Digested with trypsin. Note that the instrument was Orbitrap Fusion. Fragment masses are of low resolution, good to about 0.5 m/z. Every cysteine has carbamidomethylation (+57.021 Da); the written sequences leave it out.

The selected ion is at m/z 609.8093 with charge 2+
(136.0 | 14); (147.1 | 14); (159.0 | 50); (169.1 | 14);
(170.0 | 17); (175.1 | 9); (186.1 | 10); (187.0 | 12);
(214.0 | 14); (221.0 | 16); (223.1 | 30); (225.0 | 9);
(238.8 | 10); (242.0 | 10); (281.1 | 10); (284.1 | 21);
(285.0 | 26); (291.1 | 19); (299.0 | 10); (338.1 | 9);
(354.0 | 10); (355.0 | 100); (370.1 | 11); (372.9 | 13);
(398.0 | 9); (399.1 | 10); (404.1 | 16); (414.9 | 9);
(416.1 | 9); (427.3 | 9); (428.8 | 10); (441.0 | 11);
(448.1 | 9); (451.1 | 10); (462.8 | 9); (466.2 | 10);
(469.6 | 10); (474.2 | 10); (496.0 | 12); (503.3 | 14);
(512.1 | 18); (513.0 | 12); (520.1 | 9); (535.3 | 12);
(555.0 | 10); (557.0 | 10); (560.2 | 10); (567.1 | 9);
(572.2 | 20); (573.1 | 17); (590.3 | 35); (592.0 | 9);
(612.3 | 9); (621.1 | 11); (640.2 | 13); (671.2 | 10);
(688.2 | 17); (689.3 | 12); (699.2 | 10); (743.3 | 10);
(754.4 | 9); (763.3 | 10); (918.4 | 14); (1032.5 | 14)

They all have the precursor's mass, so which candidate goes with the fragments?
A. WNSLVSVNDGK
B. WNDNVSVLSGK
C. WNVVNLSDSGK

Final answer: B, WNDNVSVLSGK.

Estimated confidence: confident
Labelled peaks:
* 590.3 = y6
* 284.1 = b2-NH3
* 572.2 = y6-H2O
* 291.1 = y3
* 512.1 = b4-H2O
* 404.1 = y4
* 503.3 = y5
* 147.1 = y1
* 1032.5 = y10
* 918.4 = y9
* 187.0 = y2-NH3
* 399.1 = b3-NH3
* 186.1 = y2-H2O
* 699.2 = b6-NH3
* 398.0 = b3-H2O
* 416.1 = b3